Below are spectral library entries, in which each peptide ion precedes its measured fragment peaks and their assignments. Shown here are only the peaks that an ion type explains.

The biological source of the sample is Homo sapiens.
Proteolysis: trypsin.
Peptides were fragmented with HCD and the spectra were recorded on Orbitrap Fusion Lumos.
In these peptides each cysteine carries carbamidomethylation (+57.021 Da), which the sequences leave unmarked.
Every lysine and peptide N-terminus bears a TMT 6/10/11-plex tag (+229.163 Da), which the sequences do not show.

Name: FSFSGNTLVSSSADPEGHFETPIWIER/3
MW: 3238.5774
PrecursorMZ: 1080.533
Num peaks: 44
110.071 240 H immonium
159.092 87 W immonium
167.092 147 internal-GH-CO
175.118 333 y1
195.087 159 internal-GH
199.108 82 internal-TP
227.103 95 internal-PE
230.170 280 tag ion
284.124 94 internal-ADP
304.162 117 y2
342.157 74 internal-GHF
377.239 205 b1
417.247 116 y3
421.184 167 internal-PEGH
464.270 186 b2
568.252 133 internal-PEGHF
583.338 78 a3
603.324 202 y4
611.341 238 b3
664.343 163 y10 2+
692.849 97 y11 2+
697.294 120 internal-PEGHFE
698.371 240 b4
755.392 211 b5
796.897 164 y13-H2O 2+
805.902 681 y13 2+
813.460 830 y6
869.433 481 b6
914.507 525 y7
952.473 280 b7-H2O
970.482 839 b7
1043.549 748 y8
1055.568 115 a8
1065.548 120 b8-H2O
1074.526 88 precursor-H2O 3+
1083.565 685 b8
1182.632 510 b9
1190.618 999 y9
1269.660 123 b10
1327.674 169 y10
1384.700 217 y11
1610.793 261 y13
1611.795 290 b14-H2O
1629.789 218 b14
Estimated confidence: 99%

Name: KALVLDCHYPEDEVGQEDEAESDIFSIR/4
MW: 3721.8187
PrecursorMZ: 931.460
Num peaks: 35
110.071 458 H immonium
136.075 128 Y immonium
175.118 193 y1
227.102 116 internal-PE
230.170 137 tag ion
342.129 266 internal-PED
375.235 162 y3
386.276 129 b3 2+
435.816 132 b4 2+
465.949 123 b8 3+
471.173 307 internal-PEDE
522.303 292 y4
549.868 679 b6 2+
570.242 122 internal-PEDEV
595.665 147 b11 3+
629.884 658 b7 2+
634.007 374 b12 3+
635.386 447 y5
677.021 480 b13 3+
698.412 999 b8 2+
750.419 157 y6
779.944 748 b9 2+
837.447 536 y7
950.501 200 b12 2+
951.001 258 b12 2+ isotope
966.487 500 y8
1015.021 267 b13 2+
1037.523 519 y9
1098.725 242 b6
1148.563 140 y10-H2O
1166.562 218 y10
1258.750 164 b7
1281.597 362 y11
1410.645 154 y12
1595.696 133 y14
Estimated confidence: 99%

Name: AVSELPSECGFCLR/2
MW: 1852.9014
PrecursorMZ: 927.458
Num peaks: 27
120.080 93 F immonium
158.093 92 y1-NH3
175.118 343 y1
230.169 948 tag ion
273.211 388 a1
301.206 860 b1
365.129 130 internal-CGF
372.280 322 a2
400.275 434 b2
431.205 94 y3-NH3
448.236 78 y3
487.309 273 b3
598.341 123 b4-H2O
616.348 895 b4
652.318 111 y5
701.436 166 a5
729.431 835 b5
812.351 350 y6
918.452 209 precursor-H2O 2+
1042.571 155 b8
1108.452 199 y9-NH3
1125.476 999 y9
1238.557 434 y10
1367.604 172 y11
1406.693 114 b11
1454.630 477 y12
1553.689 324 y13
Estimated confidence: 99%

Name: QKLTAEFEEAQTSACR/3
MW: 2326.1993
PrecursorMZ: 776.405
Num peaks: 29
120.080 147 F immonium
175.118 287 y1
230.170 608 tag ion
318.123 119 y2-NH3
330.234 114 a1
358.240 272 b2 2+
414.791 299 b3 2+
465.314 358 b4 2+
493.218 215 y4
500.830 242 b5 2+
565.352 999 b6 2+
594.266 353 y5
638.891 305 b7 2+
639.389 393 b7 2+ isotope
703.410 383 b8 2+
703.911 392 b8 2+ isotope
722.330 189 y6
767.931 311 b9 2+
768.432 522 b9 2+ isotope
770.414 218 precursor-H2O 3+
770.739 387 precursor-NH3 3+
793.364 491 y7
803.455 305 b10 2+
922.407 409 y8
1051.454 221 y9
1129.690 145 b6
1198.517 251 y10
1398.591 159 y12
1499.671 160 y13
Estimated confidence: 99%

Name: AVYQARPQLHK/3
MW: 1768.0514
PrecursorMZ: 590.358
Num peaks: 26
110.071 271 H immonium
136.076 145 Y immonium
226.119 139 internal-PQ
230.170 999 tag ion
257.171 99 y2 2+
273.212 176 a1
292.130 66 internal-YQ
301.207 423 b1
372.281 118 a2
376.276 604 y1
400.276 343 b2
426.269 151 y5 2+
459.772 207 b6 2+
513.334 438 y2
563.338 322 b3
572.326 72 b8 2+
584.683 257 precursor-NH3 3+
626.419 201 y3
685.397 224 y9 2+
691.397 352 b4
697.399 181 b10 2+
734.929 237 y10 2+
762.433 169 b5
851.528 536 y5
901.506 303 b6-NH3
1061.642 65 y7-NH3
Estimated confidence: 99%

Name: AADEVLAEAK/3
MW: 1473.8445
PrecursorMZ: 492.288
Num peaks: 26
157.134 45 internal-LA-CO
173.092 67 internal-AE-CO
183.076 18 internal-AE-H2O
185.129 37 internal-LA
201.087 62 internal-AE
224.160 19 y2 2+
230.171 187 tag ion
279.677 18 y3-H2O 2+
301.208 37 b1
372.246 36 b2
376.277 424 y1
447.314 587 y2
487.273 273 b3
558.345 72 y3-H2O
576.357 409 y3
588.320 110 a4
616.315 984 b4
629.383 22 y4-H2O
647.393 410 y4
687.389 176 a5
697.371 17 b5-H2O
715.383 999 b5
760.477 77 y5
800.470 22 a6
828.467 166 b6
899.505 42 b7
Estimated confidence: 99%